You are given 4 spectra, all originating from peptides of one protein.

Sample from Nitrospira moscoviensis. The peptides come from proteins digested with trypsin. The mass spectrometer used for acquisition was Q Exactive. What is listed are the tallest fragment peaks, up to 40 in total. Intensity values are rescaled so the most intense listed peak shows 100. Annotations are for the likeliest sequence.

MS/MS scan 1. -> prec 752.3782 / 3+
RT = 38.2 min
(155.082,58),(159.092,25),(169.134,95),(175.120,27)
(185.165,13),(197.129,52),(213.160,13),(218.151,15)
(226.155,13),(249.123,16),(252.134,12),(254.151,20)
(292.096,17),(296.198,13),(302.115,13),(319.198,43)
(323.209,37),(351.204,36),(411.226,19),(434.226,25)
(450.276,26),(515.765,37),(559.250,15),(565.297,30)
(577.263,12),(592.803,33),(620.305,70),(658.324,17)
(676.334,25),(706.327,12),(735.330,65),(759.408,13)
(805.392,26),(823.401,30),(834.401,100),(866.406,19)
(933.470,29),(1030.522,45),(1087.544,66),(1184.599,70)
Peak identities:
mz,ion
834.40,y7
169.13,internal PV-CO
620.31,y5
1184.60,y11
1087.54,y10
735.33,y6
155.08,internal PG
197.13,internal PV
1030.52,y9
319.20,y3
515.77,y9++
351.20,internal PGPV
592.80,y11++
565.30,internal PGPVVD
823.40,b8
933.47,y8
805.39,b8-H2O
676.33,b7
159.09,imm. W
434.23,y4
254.15,internal GPV
411.23,internal PVVD
658.32,b7-H2O
292.10,internal GSM[Oxidation]
249.12,internal FT
218.15,y2
302.12,internal DW
759.41,b8-CH4SO
296.20,internal PVV
252.13,internal PGP
Peptide: VGSM[Oxidation]LTAFFTPGPVVDWDTAK, probability 0.99

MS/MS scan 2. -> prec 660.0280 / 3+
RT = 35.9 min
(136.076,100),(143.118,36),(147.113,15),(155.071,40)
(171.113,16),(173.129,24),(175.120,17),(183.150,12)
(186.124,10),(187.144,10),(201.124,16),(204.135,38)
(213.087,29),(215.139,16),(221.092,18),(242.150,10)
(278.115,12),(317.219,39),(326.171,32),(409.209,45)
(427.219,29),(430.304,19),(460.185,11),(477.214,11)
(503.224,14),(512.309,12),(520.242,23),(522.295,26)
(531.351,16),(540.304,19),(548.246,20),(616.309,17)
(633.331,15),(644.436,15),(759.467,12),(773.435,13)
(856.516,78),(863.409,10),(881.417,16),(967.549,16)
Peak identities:
mz,ion
136.08,imm. Y
856.52,y8
317.22,y3
204.14,y2
143.12,internal GI-CO
326.17,internal PDL
213.09,internal PD
427.22,internal PDLT
548.25,b6
430.30,y4
540.30,internal PDLTI
221.09,b2
215.14,internal LT
171.11,internal GI
531.35,y5
967.55,y9-NH3
881.42,b9
644.44,y6
147.11,y1
278.12,b3
759.47,y7
477.21,b5
460.19,b5-NH3
863.41,b9-H2O
242.15,internal IQ
186.12,y2-H2O
187.14,internal LT-CO
Peptide: YGGAQALYGIQPDLTILGK, probability 0.99

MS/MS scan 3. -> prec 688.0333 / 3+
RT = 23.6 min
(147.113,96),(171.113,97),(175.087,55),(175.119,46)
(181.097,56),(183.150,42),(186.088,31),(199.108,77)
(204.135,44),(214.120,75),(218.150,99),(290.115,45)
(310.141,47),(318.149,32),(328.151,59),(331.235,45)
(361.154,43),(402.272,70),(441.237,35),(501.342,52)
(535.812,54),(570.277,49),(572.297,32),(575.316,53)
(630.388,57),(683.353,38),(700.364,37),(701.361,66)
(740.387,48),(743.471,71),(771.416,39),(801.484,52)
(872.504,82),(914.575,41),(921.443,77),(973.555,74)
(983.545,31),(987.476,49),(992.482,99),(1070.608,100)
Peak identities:
mz,ion
1070.61,y10
218.15,y2
992.48,b11
171.11,internal VA
147.11,y1
872.50,y8
921.44,b10
199.11,internal PT
973.56,y9
743.47,y7
402.27,y4
701.36,b8
328.15,internal PTE
630.39,y6
181.10,internal PT-H2O
535.81,y10++
501.34,y5
570.28,internal PTELE
310.14,internal PTE-H2O
331.24,y3
683.35,b8-H2O
441.24,internal PTEL
186.09,internal GQ
Peptide: KAAGQGTSYGAPTELEVALAK, probability 0.99
Apparently also in the isolation window: AAAM[Oxidation]VLIITGNVGK, 2+, precursor 687.40. Ions: y2 204.14, b3 214.12, b4 361.15, y6 575.32, y8 801.48, y9 914.58

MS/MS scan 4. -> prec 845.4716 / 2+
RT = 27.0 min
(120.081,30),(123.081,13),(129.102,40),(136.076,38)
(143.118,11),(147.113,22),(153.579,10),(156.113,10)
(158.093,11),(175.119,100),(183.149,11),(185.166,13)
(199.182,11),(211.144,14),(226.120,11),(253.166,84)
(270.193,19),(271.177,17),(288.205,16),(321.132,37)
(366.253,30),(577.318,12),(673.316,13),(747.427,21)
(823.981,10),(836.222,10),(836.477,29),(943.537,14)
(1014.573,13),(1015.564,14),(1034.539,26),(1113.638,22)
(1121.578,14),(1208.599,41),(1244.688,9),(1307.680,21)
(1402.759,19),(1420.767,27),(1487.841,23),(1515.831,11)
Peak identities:
mz,ion
175.12,y1
253.17,b2-NH3
1208.60,y12
366.25,b3-NH3
836.48,precursor-H2O++
1420.77,y14
1034.54,y10
1487.84,a15
1113.64,b11
747.43,y7
1307.68,y13
1402.76,b14
270.19,b2
271.18,y2-NH3
288.21,y2
943.54,b9
1121.58,y11
1014.57,b10
577.32,y5
1515.83,b15
158.09,y1-NH3
1244.69,b12
Peptide: IRLVSSGTEAVMSAIR, probability 0.99

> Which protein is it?
Glutamate-1-semialdehyde 2,1-aminomutase (hemL, A0A0K2GJ57).

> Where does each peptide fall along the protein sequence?
KAAGQGTSYGAPTELEVALAK (79-99), IRLVSSGTEAVMSAIR (111-126), YGGAQALYGIQPDLTILGK (249-267), VGSMLTAFFTPGPVVDWDTAK (353-373).

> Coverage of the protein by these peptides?
They cover 77 of 427 residues (18%).